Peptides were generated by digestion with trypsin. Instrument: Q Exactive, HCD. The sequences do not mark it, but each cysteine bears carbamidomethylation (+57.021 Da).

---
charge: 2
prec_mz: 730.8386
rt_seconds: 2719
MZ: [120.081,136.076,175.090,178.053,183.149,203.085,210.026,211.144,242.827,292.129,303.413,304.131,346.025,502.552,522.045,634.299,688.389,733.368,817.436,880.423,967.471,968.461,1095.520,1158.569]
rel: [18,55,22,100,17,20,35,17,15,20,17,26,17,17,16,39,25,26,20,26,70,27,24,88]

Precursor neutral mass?
1459.663 Da, where the mass equals 2 times (m/z − 1.00728).

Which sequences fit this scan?
AMYQSFVVEACR (0.99)

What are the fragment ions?
120.081 F immonium
136.076 Y immonium
175.090 a_2
203.085 b_2
634.299 y_5
733.368 y_6
967.471 y_8
1095.520 y_9

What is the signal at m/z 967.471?
m/z 967.471 is labelled y_8, which refers to the last 8 residues (SFVVEACR), charge 1+.